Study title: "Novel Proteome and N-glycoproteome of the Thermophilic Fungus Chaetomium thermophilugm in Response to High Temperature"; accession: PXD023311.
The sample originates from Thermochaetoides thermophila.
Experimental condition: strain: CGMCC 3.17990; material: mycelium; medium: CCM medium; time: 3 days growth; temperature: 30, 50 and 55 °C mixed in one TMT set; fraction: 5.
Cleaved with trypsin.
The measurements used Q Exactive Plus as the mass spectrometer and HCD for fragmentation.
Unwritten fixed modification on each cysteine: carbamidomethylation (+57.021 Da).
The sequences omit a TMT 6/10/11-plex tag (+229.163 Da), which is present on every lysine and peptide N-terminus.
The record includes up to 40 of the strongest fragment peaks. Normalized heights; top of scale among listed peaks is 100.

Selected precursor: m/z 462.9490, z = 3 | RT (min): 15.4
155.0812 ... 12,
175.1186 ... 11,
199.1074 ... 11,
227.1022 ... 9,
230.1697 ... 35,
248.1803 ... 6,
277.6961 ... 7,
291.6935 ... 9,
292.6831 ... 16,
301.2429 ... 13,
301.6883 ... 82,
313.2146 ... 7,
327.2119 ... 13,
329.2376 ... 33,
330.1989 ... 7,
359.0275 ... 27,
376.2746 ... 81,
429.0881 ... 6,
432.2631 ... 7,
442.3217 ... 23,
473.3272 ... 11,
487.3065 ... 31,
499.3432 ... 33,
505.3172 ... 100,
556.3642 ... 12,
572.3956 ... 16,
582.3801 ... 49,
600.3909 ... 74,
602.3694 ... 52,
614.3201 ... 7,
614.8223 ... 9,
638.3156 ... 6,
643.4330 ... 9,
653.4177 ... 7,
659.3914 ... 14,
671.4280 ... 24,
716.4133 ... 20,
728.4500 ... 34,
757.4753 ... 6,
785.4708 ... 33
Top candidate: VIGTAGGPEK
Match probability: 0.99
Modifications: only the fixed ones | Calculated mass: 1385.8284 Da | Backbone bonds with an ion: 9 of 9 | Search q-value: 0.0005 | From protein: Probable quinone oxidoreductase (CTHT_0037650, G0S805) | Position in protein: 184-193 | Species: Chaetomium thermophilum | Observed mass: 1385.825 Da | Order not fixed by the main ion series: none
Ions assigned:
- 505.3172: y2
- 301.6883: y3^2+
- 376.2746: y1
- 600.3909: b4
- 602.3694: y3
- 582.3801: b4-18
- 230.1697: tag ion
- 728.4500: b6
- 785.4708: b7
- 329.2376: b1
- 499.3432: b3
- 487.3065: y2-18
- 671.4280: b5
- 442.3217: b2
- 716.4133: y5
- 292.6831: y3-18^2+
- 572.3956: a4
- 659.3914: y4
- 301.2429: a1
- 155.0812: internal-GP
- 199.1074: internal-PE-28
- 227.1022: internal-PE
- 643.4330: a5
- 653.4177: b5-18
- 330.1989: y4^2+
- 757.4753: a7